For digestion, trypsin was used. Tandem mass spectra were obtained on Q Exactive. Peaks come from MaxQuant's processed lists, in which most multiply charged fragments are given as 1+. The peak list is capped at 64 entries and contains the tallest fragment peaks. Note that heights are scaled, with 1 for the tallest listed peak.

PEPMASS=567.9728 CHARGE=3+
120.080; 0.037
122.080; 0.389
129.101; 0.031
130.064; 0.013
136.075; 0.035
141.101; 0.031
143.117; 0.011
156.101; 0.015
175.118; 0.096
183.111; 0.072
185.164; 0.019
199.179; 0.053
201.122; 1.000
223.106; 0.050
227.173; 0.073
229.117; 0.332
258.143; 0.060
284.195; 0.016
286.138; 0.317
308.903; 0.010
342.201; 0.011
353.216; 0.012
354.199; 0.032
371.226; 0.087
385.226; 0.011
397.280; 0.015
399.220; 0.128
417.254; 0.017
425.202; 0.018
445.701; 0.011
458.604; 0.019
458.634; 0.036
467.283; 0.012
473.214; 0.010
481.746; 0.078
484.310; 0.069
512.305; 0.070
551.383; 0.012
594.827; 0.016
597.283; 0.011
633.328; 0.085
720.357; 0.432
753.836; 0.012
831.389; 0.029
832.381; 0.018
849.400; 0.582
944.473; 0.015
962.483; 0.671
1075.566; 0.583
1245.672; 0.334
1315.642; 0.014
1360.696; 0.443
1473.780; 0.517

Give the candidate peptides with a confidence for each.
DLLDGLLLESSENKR
Est. probability: 99%

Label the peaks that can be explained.
y_1 (175.118) | int LL-CO (199.179) | a_2 (201.122) | int LL (227.173) | b_2 (229.117) | int GLL (284.195) | int LDG (286.138) | b_3 (342.201) | int GLLL (397.280) | int LLDG (399.220) | y_3 (417.254) | y_7++ (425.202) | y_8++ (481.746) | y_10++ (594.827) | y_5 (633.328) | y_6 (720.357) | y_7-H2O (831.389) | y_7-NH3 (832.381) | y_7 (849.400) | y_8-H2O (944.473) | y_8 (962.483) | y_9 (1075.566) | y_11 (1245.672) | y_12 (1360.696) | y_13 (1473.780)

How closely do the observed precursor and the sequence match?
Calc. m/z 567.9721, error +1.2 ppm.